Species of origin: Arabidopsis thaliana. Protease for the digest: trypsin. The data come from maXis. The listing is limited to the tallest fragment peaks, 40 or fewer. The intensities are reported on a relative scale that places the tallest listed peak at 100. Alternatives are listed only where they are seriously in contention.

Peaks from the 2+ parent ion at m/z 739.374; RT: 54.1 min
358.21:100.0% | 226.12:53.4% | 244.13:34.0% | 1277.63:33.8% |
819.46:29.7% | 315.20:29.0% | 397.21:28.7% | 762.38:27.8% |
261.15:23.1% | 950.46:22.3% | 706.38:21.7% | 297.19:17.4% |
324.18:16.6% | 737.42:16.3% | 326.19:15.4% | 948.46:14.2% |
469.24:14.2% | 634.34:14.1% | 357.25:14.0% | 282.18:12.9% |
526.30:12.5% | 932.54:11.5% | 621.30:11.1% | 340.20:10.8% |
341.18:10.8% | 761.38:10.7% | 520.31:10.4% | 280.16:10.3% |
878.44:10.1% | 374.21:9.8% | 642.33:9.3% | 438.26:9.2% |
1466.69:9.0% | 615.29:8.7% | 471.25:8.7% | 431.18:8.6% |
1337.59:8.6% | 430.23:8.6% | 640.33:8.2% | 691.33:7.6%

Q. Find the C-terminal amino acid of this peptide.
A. The residue is lysine (K).

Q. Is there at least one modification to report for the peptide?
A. Yes. Modification list: deamidation on N4.

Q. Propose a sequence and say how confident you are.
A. SIDN(deam)DILGEYPIK [almost certain, 98%]

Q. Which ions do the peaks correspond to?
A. y3 = 357.25, b4 = 431.18, y4 = 520.31, y6 = 706.38, y7 = 819.46, y8 = 932.54, y11 = 1277.63